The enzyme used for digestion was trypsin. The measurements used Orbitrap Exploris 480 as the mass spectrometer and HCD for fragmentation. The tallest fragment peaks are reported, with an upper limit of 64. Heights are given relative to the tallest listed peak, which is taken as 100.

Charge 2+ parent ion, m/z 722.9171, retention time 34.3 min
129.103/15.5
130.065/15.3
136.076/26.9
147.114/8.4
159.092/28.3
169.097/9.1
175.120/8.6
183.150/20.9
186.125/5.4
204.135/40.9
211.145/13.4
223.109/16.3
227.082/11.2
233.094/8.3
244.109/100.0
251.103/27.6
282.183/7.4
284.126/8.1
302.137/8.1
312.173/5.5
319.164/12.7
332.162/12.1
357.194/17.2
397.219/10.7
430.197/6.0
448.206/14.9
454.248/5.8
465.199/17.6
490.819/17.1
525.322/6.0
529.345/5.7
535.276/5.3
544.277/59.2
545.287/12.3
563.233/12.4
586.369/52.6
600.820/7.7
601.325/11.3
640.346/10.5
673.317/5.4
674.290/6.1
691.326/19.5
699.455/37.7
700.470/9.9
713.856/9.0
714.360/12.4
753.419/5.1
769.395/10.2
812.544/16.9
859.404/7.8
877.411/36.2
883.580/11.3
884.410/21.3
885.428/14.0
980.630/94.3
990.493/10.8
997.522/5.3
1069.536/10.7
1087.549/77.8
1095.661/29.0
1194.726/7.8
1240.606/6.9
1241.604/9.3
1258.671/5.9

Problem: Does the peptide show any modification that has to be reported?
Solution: No modification to report.

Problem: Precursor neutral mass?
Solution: Subtract 1.00728 from the m/z and multiply the result by 2: 1443.820 Da.

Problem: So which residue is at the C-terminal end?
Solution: R = arginine.

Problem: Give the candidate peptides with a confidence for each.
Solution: YSVDPALIGGVVVR
Certainty: 99%
Close rivals: n/a

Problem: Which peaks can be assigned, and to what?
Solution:
980.630  y(10)
586.369  y(6)
699.455  y(7)
1095.661  y(11)
251.103  b(2)
136.076  immonium Y
465.199  b(4)
490.819  y(10)^2
812.544  y(8)
223.109  a(2)
332.162  b(3)-H2O
883.580  y(9)
175.120  y(1)
233.094  b(2)-H2O
284.126  int(DPA)
302.137  int(SVD)
1194.726  y(12)
282.183  int(PAL)
529.345  y(5)